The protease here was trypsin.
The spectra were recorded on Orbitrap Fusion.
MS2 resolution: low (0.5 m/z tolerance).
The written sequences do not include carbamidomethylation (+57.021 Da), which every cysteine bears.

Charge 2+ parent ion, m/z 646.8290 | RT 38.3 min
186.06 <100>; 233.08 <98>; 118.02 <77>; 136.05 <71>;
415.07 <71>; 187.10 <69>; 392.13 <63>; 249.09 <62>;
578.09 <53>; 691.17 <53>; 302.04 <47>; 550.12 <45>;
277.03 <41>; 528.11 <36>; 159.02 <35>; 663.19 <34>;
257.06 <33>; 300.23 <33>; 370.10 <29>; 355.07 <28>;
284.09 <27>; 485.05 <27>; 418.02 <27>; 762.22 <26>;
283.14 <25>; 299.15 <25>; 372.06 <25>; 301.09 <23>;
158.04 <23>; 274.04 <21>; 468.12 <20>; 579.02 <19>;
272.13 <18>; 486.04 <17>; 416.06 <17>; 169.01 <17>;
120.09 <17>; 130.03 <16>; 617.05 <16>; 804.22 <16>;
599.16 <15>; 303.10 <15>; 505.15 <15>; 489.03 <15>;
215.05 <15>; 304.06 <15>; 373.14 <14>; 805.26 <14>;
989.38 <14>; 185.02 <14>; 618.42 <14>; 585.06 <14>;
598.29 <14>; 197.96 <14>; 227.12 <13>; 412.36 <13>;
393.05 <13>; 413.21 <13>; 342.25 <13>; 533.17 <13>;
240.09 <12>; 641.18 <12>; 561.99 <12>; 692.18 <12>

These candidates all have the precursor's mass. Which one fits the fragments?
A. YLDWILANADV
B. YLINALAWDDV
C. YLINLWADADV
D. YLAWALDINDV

The answer is A. Matches (b and y ions) = 11 for A, 3 for B, 6 for C and 3 for D.

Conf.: confident, 99%
Assigned peaks:
118.02,y1
233.08,y2
418.02,y4
489.03,y5
277.03,b2
392.13,b3
578.09,b4
691.17,b5
804.22,b6
989.38,b8
215.05,y2-H2O
249.09,a2
550.12,a4
159.02,W immonium
393.05,b3 13C
579.02,b4 13C
692.18,b5 13C